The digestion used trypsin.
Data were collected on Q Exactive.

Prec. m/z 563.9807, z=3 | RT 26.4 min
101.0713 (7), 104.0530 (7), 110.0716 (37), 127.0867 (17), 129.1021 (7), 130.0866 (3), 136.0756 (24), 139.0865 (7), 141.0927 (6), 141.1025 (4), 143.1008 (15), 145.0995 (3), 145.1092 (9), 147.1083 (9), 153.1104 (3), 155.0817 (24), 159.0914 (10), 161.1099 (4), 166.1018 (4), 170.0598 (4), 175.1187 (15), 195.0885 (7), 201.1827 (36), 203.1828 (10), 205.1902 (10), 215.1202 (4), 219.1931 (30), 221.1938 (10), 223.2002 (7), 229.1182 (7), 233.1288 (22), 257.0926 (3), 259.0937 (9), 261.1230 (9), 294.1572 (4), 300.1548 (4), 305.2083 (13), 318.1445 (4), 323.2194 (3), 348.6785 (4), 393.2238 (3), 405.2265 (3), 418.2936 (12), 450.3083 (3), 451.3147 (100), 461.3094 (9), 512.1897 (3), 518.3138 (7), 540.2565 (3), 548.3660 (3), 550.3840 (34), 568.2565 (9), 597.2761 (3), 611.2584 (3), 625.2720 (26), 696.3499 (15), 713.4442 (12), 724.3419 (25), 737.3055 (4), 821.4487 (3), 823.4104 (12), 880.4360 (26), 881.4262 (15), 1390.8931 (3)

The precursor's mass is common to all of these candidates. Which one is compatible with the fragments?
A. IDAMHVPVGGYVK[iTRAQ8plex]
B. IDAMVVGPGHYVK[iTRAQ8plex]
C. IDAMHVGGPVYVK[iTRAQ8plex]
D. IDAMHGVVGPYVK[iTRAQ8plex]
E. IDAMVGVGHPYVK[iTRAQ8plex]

D, i.e. IDAMHGVVGPYVK[iTRAQ8plex]. b and y ions matched: 6 for A, 5 for B, 7 for C, 10 for D and 6 for E.

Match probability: 99%
Assigned peaks:
y1 451.3147
y2 550.3840
y3 713.4442
b2 229.1182
b3 300.1548
b5 568.2565
b6 625.2720
b7 724.3419
b8 823.4104
b9 880.4360
a5 540.2565
a6 597.2761
a7 696.3499
int(GP-CO) 127.0867
int(GP) 155.0817
int(HG) 195.0885
int(PY-CO) 233.1288
int(PY) 261.1230
int(HGV) 294.1572
int(GPY) 318.1445
int(HGVV) 393.2238
imm. M 104.0530
imm. H 110.0716
imm. Y 136.0756